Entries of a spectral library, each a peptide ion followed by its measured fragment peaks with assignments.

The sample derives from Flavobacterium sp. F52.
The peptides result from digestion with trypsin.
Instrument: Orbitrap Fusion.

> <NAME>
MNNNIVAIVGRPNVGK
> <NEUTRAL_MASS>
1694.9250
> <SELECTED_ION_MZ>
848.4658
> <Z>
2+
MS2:
334.168|12
355.197|9
360.138|17
373.191|12
439.188|11
444.231|16
456.219|9 (internal NNNI)
457.148|11 (b4-NH3)
474.173|71 (b4)
486.264|11
495.254|10
514.297|11 (y5)
526.242|11
538.257|10
543.236|12
553.203|19
556.307|10
559.265|11 (a5)
570.231|12 (b5-NH3)
586.784|10
587.255|83 (b5)
588.267|11
617.855|10
625.828|12
632.351|15
648.336|9
652.272|12
658.327|10 (a6)
660.345|10
669.300|12 (b6-NH3)
669.405|10
686.326|36 (b6)
702.308|10
724.313|10
725.376|19
725.884|24
725.948|20
726.435|21
727.420|66 (y7)
735.348|17
741.335|18
750.933|9
758.365|12
760.891|12
775.407|9 (b15++)
782.416|12
782.455|10
782.945|13 (y15++)
788.430|16
826.485|69 (y8)
831.442|13
839.436|21
840.451|36
850.419|100
851.950|10
860.468|14
870.444|25 (b8)
939.565|24 (y9)
941.557|13
1010.606|87 (y10)
1023.531|14
1109.673|39 (y11)
1159.650|11
1183.630|13
$$$$
Assignment confidence: firm

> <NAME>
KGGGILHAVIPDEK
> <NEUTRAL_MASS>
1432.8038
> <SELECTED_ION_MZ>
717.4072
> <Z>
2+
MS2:
240.135|2
258.146|11 (y2-H2O)
276.155|21 (y2)
284.121|3
302.134|2
342.130|10 (internal PDE)
355.160|3
362.202|6
367.719|5 (b8++)
385.255|7 (a5)
391.182|7 (y3)
413.249|10 (b5)
417.251|5 (b9++)
421.254|4 (internal GILH)
470.223|9 (y4-H2O)
473.794|5 (b10++)
475.284|2
488.233|100 (y4)
498.338|6 (a6)
509.310|2 (b6-NH3)
526.333|15 (b6)
535.295|3
579.834|3 (b12++)
580.335|3 (b12++ isotope)
587.809|3
590.249|2
601.316|21 (y5)
607.823|2
608.321|4
624.846|5 (y12++)
630.352|2
635.394|5 (a7)
644.353|14 (b13++)
645.390|6
653.361|13 (y13++)
663.391|22 (b7)
700.385|9 (y6)
705.405|3
706.431|3 (a8)
707.443|3
707.859|4
708.361|8
708.402|12 (precursor-H2O++)
708.898|24 (precursor-NH3++)
719.335|4
734.427|18 (b8)
771.422|20 (y7)
773.443|7
805.501|8 (a9)
818.483|3
833.497|36 (b9)
844.489|3
845.491|4
908.482|15 (y8)
918.585|7 (a10)
930.460|3
946.580|78 (b10)
960.514|7
1001.504|3
1021.563|9 (y9)
1027.611|3
1060.564|7
1132.601|3
1158.660|16 (b12)
$$$$
Assignment confidence: firm